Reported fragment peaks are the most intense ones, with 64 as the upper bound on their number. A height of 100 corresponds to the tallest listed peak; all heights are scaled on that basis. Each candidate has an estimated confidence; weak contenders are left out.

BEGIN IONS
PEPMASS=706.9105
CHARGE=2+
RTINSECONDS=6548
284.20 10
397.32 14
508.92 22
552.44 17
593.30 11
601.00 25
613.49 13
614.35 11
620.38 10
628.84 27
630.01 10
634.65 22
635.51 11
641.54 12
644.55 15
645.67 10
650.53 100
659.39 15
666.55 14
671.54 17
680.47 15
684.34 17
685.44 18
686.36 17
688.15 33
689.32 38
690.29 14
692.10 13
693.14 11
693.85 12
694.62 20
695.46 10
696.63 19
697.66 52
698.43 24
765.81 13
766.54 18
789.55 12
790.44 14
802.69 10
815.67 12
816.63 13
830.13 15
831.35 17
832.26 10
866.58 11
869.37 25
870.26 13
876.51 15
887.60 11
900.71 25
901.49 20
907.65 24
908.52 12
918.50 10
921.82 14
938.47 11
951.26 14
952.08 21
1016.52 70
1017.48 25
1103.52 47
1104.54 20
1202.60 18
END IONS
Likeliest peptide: IPVSPEGLNFIVK - secure, 99%
Modifications: none; Calculated monoisotopic mass: 1411.8075 Da; Precursor mass error: -0.7 ppm; Bond coverage: 7 of 12; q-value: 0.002; Neutral mass: 1411.806 Da; Order not fixed by the main ion series: P5-E6, N9-K13
Peaks accounted for: y5 620.38 | y7 790.44 | y9 1016.52 | y9^2 508.92 | y10 1103.52 | y10^2 552.44 | y11 1202.60 | y12^2 650.53 | b4 397.32 | b7 680.47 | p-18^2 697.66 | y9 iso1 1017.48 | y10 iso1 1104.54

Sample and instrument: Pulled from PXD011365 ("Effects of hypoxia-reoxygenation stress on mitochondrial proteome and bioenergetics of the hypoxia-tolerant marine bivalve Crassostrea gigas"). The sample analysed here came from Magallana gigas. The sample: material: gill mitochondria; extract: phosphoprotein-enriched mitochondrial proteins. Proteins were subjected to digestion with trypsin. The data were collected using CID fragmentation. Fragment masses are of low resolution, good to about 0.5 m/z.